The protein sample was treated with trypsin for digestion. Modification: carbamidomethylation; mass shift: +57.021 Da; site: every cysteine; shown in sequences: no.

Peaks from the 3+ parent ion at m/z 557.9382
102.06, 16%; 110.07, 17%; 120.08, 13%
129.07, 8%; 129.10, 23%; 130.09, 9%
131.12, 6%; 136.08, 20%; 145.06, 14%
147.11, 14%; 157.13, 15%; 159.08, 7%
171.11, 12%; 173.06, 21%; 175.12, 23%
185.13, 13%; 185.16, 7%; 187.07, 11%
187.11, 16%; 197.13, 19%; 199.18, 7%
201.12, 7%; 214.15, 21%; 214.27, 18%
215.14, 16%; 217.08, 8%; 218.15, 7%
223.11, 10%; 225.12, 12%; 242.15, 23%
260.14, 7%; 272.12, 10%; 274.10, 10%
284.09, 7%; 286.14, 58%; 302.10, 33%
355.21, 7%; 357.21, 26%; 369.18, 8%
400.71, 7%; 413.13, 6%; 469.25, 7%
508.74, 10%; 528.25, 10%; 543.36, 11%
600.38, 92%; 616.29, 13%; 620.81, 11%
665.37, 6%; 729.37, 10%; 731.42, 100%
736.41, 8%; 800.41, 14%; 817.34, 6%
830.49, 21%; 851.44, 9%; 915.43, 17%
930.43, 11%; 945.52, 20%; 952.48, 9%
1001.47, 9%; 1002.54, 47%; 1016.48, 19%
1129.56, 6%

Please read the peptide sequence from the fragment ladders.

The precursor, m/z 557.9382 with charge state 3+, has neutral mass 1670.793 Da.

Take water plus a proton (19.018) as the start and read the y series from the C-terminus:
y1 147.11: +128.09 = K
y2 218.15: +71.04 = A
y3 355.21: +137.06 = H
y4 469.25: +114.04 = N
y5 616.29: +147.04 = M(+15.99)
y6 729.37: +113.08 = L/I
y7 800.41: +71.04 = A
y8 915.43: +115.02 = D
y9 1016.48: +101.05 = T
y10 1129.56: +113.08 = L/I
From the final y ion to the full peptide (MH+): 542.24 = a gap (residues unknown)

b ladder as read from the N-terminus, with a proton (1.007) as the base:
b2 173.06: +172.05 = a gap (could be D + G, in either order)
b3 302.10: +129.04 = E

Across the two ladders, b 302.10 to the complement of y 1129.56: 241.15 = a gap (could be L/I + Q, in either order)

From these steps alone: <gap 172.05>E<gap 241.15>LTDALM(+15.99)NHAK. L is written for L/I.

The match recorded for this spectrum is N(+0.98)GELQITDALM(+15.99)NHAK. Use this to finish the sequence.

172.05 = N(+0.98)G (calculated 172.048)
241.15 = LQ (calculated 241.143)
Calculated mass 1670.793 Da; observed 1670.793 Da.

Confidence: 98%
Peak annotations: 302.10 -> b3; 129.10 -> y1-18; 173.06 -> b2; 1016.48 -> y9; 915.43 -> y8; 110.07 -> imm. H; 102.06 -> imm. E; 800.41 -> y7; 147.11 -> y1; 145.06 -> a2; 616.29 -> y5; 620.81 -> y11-17(2+); 508.74 -> y9(2+); 729.37 -> y6; 274.10 -> a3; 851.44 -> y8-64; 952.48 -> y9-64; 130.09 -> y1-17; 736.41 -> y7-64; 218.15 -> y2; 469.25 -> y4; 355.21 -> y3; 284.09 -> b3-18; 400.71 -> y7(2+); 201.12 -> y2-17; 1129.56 -> y10; 665.37 -> y6-64